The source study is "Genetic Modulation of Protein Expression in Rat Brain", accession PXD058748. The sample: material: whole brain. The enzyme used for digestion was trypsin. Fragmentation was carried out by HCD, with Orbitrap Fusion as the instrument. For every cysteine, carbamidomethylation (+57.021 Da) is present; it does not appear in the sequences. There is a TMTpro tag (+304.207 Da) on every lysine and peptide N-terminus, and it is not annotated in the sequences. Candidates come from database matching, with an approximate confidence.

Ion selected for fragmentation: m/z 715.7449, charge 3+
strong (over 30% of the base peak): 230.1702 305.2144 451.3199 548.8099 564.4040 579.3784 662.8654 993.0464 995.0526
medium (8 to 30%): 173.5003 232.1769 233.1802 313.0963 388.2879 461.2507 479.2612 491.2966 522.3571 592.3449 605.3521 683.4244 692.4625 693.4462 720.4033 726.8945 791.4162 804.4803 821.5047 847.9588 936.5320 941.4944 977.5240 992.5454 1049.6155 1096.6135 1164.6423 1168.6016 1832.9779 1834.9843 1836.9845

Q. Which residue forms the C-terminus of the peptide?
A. Lysine, symbol K.

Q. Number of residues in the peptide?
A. 10 amino acid residues.

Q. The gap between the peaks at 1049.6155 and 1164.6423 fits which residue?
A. The separation is 115.0268, consistent with aspartate (D) at residue mass 115.0269.

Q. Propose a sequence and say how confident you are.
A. KEDDLDQELK [high]

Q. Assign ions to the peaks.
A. [(305.2144, "intact tag"), (451.3199, "y1"), (491.2966, "b3 2+"), (548.8099, "b4 2+"), (564.4040, "y2"), (605.3521, "b5 2+"), (662.8654, "b6 2+"), (693.4462, "y3"), (726.8945, "b7 2+"), (791.4162, "b8 2+"), (804.4803, "y4-NH3"), (821.5047, "y4"), (847.9588, "b9 2+"), (936.5320, "y5"), (1049.6155, "y6"), (1096.6135, "b4"), (1164.6423, "y7")]